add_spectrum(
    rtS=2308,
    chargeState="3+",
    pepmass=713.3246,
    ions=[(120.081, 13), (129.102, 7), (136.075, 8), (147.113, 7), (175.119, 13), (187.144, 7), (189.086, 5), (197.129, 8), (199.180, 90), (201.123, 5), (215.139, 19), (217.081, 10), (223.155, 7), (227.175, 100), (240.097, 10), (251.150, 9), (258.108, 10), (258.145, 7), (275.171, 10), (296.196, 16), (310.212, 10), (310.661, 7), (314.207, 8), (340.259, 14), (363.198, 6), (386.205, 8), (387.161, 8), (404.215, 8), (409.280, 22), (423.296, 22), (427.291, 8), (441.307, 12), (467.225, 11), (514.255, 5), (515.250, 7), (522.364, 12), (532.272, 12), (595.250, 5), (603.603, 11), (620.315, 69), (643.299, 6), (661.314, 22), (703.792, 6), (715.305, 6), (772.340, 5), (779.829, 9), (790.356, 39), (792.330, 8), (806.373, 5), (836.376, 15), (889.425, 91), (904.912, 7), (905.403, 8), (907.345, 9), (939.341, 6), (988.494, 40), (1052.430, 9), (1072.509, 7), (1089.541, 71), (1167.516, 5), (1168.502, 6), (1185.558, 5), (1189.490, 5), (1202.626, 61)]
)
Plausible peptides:
- SELHIENLNMEADPGQYR plus a sodium ion in place of a proton (+21.982 Da), site not determined (40%)
- something unlisted (60%)
Neutral mass: 2136.952 Da
Peak annotations: 620.315 y5, 836.376 y14++, 175.119 y1, 603.603 y15+++, 467.225 b4, 217.081 b2, 779.829 y13++, 136.075 Imm-Y, 310.661 y5++, 904.912 y15++, 1072.509 b9, 189.086 a2, 806.373 y7

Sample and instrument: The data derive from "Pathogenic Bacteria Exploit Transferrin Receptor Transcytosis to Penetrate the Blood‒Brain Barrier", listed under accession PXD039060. Species sampled: Homo sapiens. Sample details: strain: HBMEC (human brain microvascular endothelial cells). The peptides come from proteins digested with trypsin. Setup: Q Exactive HF, HCD.